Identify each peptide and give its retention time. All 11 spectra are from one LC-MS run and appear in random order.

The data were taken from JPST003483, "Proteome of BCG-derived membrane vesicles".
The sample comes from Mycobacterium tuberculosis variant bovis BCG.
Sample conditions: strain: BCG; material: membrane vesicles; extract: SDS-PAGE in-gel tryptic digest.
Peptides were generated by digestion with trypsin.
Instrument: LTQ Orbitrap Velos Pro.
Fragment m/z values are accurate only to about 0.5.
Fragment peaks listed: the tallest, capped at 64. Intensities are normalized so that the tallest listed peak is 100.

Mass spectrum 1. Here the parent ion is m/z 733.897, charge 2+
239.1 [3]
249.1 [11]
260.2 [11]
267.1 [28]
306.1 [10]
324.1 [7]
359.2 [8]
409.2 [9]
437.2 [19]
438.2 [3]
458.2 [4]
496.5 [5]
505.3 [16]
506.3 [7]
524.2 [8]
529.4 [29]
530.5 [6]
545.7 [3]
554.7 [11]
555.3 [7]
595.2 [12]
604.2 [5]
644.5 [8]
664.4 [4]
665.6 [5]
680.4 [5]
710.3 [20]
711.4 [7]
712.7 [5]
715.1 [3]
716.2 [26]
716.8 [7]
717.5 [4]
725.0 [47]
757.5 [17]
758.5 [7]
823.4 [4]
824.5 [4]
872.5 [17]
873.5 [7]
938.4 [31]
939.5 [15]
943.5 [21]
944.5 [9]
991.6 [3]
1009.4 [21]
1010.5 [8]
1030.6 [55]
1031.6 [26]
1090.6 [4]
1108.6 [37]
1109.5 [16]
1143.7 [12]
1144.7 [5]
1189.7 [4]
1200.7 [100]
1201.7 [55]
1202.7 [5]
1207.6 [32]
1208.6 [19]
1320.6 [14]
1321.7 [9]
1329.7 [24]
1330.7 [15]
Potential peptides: {"HEGLSADLDAVVLK": "almost certain, 99%"}
Peaks accounted for:
y12: 1200.7
y10: 1030.6
y12 isotope: 1201.7
p-H2O++: 725.0
b11: 1108.6
b12: 1207.6
b9: 938.4
y5: 529.4
b2: 267.1
y10 isotope: 1031.6
y13: 1329.7
y9: 943.5
b10: 1009.4
b7: 710.3
b4: 437.2
b12 isotope: 1208.6
y8: 872.5
y7: 757.5
b10++: 505.3
b11 isotope: 1109.5
b9 isotope: 939.5
y13 isotope: 1330.7
b13: 1320.6
y11: 1143.7
b6: 595.2
b2-H2O: 249.1
y2: 260.2
b3-H2O: 306.1
y9 isotope: 944.5
b13 isotope: 1321.7
a4: 409.2
b5: 524.2
y3: 359.2
b10 isotope: 1010.5
y6: 644.5
y7 isotope: 758.5
b3: 324.1
b7 isotope: 711.4
y8 isotope: 873.5
y5 isotope: 530.5
y11 isotope: 1144.7
y13++: 665.6
b12++: 604.2
b12-H2O: 1189.7
b11-H2O: 1090.6
b8: 823.4
y4: 458.2
a2: 239.1
b4 isotope: 438.2
tR = 32.1 min

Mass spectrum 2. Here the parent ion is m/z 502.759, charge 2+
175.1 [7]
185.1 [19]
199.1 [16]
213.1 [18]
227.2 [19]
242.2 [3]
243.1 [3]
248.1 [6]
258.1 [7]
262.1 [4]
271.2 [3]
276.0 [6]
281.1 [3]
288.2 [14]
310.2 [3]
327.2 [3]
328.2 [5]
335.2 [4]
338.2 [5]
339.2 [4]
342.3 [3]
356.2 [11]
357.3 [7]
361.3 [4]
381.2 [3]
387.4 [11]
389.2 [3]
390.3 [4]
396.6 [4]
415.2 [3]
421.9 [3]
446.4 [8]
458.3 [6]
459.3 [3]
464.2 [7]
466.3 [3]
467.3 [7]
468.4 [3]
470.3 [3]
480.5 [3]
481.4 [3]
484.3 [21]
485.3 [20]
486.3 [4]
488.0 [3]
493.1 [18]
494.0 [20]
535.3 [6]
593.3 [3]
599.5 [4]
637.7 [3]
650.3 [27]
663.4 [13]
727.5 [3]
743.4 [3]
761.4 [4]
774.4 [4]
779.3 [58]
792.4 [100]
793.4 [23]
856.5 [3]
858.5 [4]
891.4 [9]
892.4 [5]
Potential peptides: {"IVEQC(+57.02)LDK": "almost certain, 99%"}
Peaks accounted for:
y6: 792.4
y6 isotope: 793.4
p-H2O++: 494.0
a2: 185.1
b2: 213.1
y5: 663.4
y7: 891.4
y4: 535.3
y7 isotope: 892.4
b7: 858.5
y2: 262.1
y6-H2O: 774.4
b3: 342.3
b6: 743.4
b4: 470.3
tR = 21.4 min

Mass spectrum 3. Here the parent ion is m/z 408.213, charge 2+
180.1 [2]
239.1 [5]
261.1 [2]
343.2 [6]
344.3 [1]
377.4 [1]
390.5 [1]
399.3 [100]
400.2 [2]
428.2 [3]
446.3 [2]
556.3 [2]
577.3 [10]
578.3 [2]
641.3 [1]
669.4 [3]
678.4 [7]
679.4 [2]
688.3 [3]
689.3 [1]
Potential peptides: {"HTMTVAR": "almost certain, 99%"}
Peaks accounted for:
p-H2O++: 399.3
y5: 577.3
y6: 678.4
b2: 239.1
y4-H2O: 428.2
y5 isotope: 578.3
y6 isotope: 679.4
b6: 641.3
tR = 16.7 min

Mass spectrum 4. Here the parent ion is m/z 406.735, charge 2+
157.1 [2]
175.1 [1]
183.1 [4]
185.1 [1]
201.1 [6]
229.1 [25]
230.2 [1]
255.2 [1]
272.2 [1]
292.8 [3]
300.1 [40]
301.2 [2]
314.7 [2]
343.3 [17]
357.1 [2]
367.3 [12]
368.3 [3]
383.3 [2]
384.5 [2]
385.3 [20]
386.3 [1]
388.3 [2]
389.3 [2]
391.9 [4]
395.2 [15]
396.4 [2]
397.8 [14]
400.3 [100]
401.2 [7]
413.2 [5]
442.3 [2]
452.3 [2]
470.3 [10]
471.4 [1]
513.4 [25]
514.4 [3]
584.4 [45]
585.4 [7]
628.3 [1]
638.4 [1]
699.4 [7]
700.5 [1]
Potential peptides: {"LDALGPAR": "almost certain, 99%"}
Peaks accounted for:
y4: 400.3
y6: 584.4
b3: 300.1
y5: 513.4
b2: 229.1
a4: 385.3
y3: 343.3
b4-H2O: 395.2
p-H2O++: 397.8
b5: 470.3
y4 isotope: 401.2
y6 isotope: 585.4
y7: 699.4
a2: 201.1
b4: 413.2
y6++: 292.8
y5 isotope: 514.4
a5: 442.3
y1: 175.1
b7: 638.4
b5 isotope: 471.4
y7 isotope: 700.5
tR = 24.0 min

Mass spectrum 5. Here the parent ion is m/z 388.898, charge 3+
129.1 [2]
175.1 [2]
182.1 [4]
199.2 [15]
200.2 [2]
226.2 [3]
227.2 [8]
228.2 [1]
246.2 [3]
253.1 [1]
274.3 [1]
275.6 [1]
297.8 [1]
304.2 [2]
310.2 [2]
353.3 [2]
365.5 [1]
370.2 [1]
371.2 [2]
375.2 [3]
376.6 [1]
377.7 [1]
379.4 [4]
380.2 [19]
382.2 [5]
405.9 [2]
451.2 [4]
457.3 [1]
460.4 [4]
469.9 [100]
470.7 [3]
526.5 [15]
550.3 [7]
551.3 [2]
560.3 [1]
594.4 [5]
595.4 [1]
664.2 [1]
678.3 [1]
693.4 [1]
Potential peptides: {"LIGAHIGQEVK": "almost certain, 98%"}
Peaks accounted for:
y9++: 469.9
a2: 199.2
y10++: 526.5
b2: 227.2
b9-H2O++: 451.2
b9++: 460.4
y3: 375.2
y2: 246.2
y7++: 405.9
tR = 24.3 min

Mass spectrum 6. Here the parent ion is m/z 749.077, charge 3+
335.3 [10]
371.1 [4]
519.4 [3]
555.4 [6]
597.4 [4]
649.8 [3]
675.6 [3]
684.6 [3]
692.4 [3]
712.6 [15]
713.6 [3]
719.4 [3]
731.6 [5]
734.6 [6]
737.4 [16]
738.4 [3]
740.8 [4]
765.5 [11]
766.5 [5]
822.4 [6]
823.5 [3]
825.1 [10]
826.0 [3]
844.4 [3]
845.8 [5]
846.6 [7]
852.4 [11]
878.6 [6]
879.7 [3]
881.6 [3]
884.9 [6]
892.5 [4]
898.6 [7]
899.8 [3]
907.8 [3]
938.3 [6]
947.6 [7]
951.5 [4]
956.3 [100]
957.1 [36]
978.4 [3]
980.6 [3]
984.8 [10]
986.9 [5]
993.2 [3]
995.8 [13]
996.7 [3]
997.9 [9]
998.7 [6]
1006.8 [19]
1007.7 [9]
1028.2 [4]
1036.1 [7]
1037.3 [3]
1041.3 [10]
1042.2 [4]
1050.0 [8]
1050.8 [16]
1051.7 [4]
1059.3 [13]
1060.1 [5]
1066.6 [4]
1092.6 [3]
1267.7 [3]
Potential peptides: {"VRDLAPLLQFNRPQFDTSK": "almost certain, 99%"}
Peaks accounted for:
b16++: 956.3
b17++ or b9: 1006.8
b12++: 712.6
y17++: 995.8
b7: 765.5
y3: 335.3
b14++: 825.1
b18-H2O++: 1041.3
b17-H2O++: 997.9
b15++: 898.6
y7: 822.4
b8: 878.6
b5: 555.4
b7 isotope: 766.5
y5: 597.4
y15++: 881.6
b8 isotope: 879.7
y7 isotope: 823.5
b11: 1267.7
y11++: 684.6
y9: 1092.6
tR = 33.0 min

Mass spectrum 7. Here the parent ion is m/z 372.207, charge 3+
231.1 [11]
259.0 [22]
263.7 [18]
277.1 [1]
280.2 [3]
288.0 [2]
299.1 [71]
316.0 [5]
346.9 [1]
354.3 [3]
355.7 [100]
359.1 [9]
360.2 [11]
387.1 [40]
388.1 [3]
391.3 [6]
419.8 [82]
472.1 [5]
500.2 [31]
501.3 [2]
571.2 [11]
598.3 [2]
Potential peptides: {"EFGALATHLR": "almost certain, 99%"}
Peaks accounted for:
y6++: 355.7
y8++: 419.8
y5++: 299.1
b4-H2O: 387.1
b2-H2O: 259.0
y4++: 263.7
b6-H2O: 571.2
y7++: 391.3
b3-H2O: 316.0
b4-H2O isotope: 388.1
b2: 277.1
tR = 28.1 min

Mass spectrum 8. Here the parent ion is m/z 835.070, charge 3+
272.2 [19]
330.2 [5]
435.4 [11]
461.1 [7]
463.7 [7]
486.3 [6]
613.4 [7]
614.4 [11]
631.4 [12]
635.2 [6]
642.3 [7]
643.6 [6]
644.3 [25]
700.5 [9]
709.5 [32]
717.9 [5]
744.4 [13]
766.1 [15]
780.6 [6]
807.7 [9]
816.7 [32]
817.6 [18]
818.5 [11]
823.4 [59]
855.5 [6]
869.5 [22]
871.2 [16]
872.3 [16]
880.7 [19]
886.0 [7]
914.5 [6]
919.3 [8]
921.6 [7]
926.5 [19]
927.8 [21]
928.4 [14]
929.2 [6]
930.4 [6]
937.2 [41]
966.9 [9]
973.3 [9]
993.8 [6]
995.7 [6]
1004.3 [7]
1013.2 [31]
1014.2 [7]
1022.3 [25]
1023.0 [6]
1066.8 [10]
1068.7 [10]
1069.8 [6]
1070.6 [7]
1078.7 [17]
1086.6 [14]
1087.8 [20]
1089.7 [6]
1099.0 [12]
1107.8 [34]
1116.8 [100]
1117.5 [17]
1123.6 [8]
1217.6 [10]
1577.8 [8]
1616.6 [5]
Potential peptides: {"GSNAMGLLQTLMTDGSGPQGTDVPR": "almost certain, 99%"}
Peaks accounted for:
b23++: 1116.8
y18++: 937.2
b23-H2O++: 1107.8
y14++: 709.5
y16++: 816.7
y20-H2O++: 1013.2
y6: 644.3
y20++: 1022.3
y8: 869.5
y21++: 1087.8
y2: 272.2
y17++: 880.7
y9: 926.5
y21-H2O++: 1078.7
y15++: 766.1
b11: 1086.6
b8: 744.4
b7: 631.4
y8++: 435.4
b12: 1217.6
b22++: 1066.8
y14-H2O++: 700.5
b16: 1577.8
y11: 1070.6
b5: 461.1
b19-H2O++: 921.6
y9++: 463.7
b19++: 930.4
y4: 486.3
y19++: 993.8
b16-H2O++: 780.6
b4: 330.2
tR = 40.5 min

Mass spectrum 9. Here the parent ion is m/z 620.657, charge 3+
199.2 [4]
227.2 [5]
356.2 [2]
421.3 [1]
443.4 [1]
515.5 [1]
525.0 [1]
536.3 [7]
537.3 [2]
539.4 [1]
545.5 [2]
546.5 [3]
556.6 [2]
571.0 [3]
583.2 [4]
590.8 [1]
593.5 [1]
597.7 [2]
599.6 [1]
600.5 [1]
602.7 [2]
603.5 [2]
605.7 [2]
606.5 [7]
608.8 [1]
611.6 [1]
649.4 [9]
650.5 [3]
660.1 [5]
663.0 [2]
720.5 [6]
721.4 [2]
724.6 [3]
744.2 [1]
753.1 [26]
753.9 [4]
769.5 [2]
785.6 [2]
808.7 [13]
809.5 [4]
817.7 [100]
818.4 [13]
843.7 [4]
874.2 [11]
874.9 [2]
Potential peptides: {"ILEGENLKDQALDM(+15.99)VR": "almost certain, 99%"}
Peaks accounted for:
y14++: 817.7
y13++: 753.1
y14-H2O++: 808.7
y15++: 874.2
y5: 649.4
y4: 536.3
b11++: 606.5
b2: 227.2
y11++: 660.1
a2: 199.2
y15+++: 583.2
b15++: 843.7
y9++: 546.5
b10++: 571.0
y5 isotope: 650.5
y12++: 724.6
b12++: 663.0
y14+++: 545.5
y4 isotope: 537.3
tR = 28.4 min

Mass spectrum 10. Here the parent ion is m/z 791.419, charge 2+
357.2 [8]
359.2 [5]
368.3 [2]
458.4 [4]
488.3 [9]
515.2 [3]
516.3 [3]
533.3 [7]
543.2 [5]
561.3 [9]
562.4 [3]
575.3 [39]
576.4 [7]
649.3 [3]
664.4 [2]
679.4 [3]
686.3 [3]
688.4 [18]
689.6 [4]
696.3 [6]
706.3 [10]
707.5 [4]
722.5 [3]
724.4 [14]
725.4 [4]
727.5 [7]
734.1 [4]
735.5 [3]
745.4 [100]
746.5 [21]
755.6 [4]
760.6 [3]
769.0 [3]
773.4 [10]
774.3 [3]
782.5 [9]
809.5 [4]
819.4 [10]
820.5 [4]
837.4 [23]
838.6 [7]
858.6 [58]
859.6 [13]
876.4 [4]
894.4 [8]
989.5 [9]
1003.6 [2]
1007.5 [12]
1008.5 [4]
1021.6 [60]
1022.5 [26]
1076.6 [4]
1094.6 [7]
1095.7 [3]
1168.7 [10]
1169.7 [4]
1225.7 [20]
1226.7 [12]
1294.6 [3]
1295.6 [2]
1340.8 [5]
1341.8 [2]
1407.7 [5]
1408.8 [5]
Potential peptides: {"AGLDGFYLGLSEALR": "almost certain, 99%"}
Peaks accounted for:
y7: 745.4
y9: 1021.6
y8: 858.6
y5: 575.3
y9 isotope: 1022.5
b8: 837.4
y7 isotope: 746.5
y11: 1225.7
y6: 688.4
b7: 724.4
y8 isotope: 859.6
b10: 1007.5
y11 isotope: 1226.7
b7-H2O: 706.3
b8-H2O: 819.4
y10: 1168.7
b6: 561.3
b10-H2O: 989.5
p-H2O++: 782.5
y4: 488.3
b4: 357.2
b9: 894.4
y5 isotope: 576.4
b8 isotope: 838.6
a6: 533.3
b11: 1094.6
a7: 696.3
y3: 359.2
b6-H2O: 543.2
y12: 1340.8
b14: 1407.7
a8: 809.5
b7 isotope: 725.4
b11-H2O: 1076.6
b9-H2O: 876.4
y10 isotope: 1169.7
b10 isotope: 1008.5
b8-H2O isotope: 820.5
b7-H2O isotope: 707.5
y6 isotope: 689.6
b13: 1294.6
b11 isotope: 1095.7
b6 isotope: 562.4
y9-H2O: 1003.6
y12 isotope: 1341.8
b13 isotope: 1295.6
tR = 41.4 min

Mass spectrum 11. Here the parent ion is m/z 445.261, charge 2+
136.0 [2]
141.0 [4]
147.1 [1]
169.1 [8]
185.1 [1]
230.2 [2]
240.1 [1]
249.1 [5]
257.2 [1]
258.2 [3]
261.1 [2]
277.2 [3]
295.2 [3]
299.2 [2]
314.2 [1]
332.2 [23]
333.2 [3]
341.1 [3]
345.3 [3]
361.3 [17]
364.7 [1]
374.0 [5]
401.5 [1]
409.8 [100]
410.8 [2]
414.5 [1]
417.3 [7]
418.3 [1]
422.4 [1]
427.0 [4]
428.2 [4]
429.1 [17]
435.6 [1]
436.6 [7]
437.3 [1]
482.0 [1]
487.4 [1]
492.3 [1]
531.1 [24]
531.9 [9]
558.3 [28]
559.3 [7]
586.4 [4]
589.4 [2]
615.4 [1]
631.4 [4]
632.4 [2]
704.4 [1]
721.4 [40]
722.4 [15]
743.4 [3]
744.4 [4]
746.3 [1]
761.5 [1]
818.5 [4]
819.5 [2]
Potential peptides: {"APYILGQK": "almost certain, 99%"}
Peaks accounted for:
y7++: 409.8
y6: 721.4
y5 or b5: 558.3
b3 or y3: 332.2
y6++: 361.3
y6 isotope: 722.4
b2: 169.1
a4: 417.3
y7: 818.5
a2: 141.0
y2-NH3: 258.2
b7: 743.4
imm. Y: 136.0
y7 isotope: 819.5
b6: 615.4
y1: 147.1
tR = 26.6 min